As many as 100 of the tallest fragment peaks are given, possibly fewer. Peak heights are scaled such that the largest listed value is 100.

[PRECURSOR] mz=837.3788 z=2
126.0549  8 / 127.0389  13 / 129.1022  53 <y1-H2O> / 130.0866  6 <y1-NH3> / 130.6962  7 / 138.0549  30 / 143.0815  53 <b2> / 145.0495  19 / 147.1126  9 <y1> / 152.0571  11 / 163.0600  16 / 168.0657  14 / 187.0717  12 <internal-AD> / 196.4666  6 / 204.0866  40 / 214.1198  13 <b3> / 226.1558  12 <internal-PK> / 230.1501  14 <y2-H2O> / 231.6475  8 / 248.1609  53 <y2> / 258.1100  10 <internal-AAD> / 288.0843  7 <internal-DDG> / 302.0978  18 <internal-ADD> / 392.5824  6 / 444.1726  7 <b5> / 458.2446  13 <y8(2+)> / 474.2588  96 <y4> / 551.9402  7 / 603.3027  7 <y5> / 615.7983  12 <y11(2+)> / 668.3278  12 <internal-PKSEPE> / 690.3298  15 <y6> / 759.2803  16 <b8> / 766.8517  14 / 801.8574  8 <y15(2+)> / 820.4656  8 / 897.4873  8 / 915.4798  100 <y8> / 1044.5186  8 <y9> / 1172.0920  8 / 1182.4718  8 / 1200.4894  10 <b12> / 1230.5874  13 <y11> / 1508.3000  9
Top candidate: AAADDGEEPKSEPETK
Chance of being right: 99%
Modifications: none; Formula: C68H108N18O31; Theoretical neutral mass: 1672.7428 Da; Precursor mass error: +0.2 ppm; Bond coverage: 11 of 15; Species: Mus musculus

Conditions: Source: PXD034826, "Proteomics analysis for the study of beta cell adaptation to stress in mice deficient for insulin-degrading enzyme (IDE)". The analysed material came from Mus musculus. Sample conditions: strain: NOD; material: pancreatic islets. Proteins were proteolysed with trypsin. Measurements were performed with timsTOF as the instrument. The peak lists were processed by MaxQuant, which moves fragments of known charge to their 1+ m/z.